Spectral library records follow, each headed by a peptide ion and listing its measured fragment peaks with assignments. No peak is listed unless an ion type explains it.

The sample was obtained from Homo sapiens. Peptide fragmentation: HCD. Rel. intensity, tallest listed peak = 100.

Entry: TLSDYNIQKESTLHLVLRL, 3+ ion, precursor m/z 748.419
187.143;100 a2,
215.138;24 b2,
278.112;6 YN internal,
288.202;8 y2,
366.126;3 SDY internal,
375.752;8 y6^2,
401.287;8 y3,
417.196;3 b4,
480.169;13 SDYN internal,
500.355;21 y4,
613.434;24 y5,
677.039;8 y17^3,
709.925;8 y12-H2O^2,
710.422;11 y12-NH3^2,
718.932;7 y12^2,
750.496;29 y6,
775.468;6 y13^2,
832.488;7 y14^2,
832.990;9 y14^2 iso1,
863.577;7 y7,
905.518;7 y15-NH3^2,
914.024;11 y15^2,
964.630;7 y8,
1006.547;10 y17-NH3^2,
1015.054;31 y17^2,
1015.556;48 y17^2 iso1,
1051.662;14 y9,
1180.698;21 y10,
1308.805;13 y11,
1436.865;15 y12,
1549.938;3 y13
Confidence: 0.99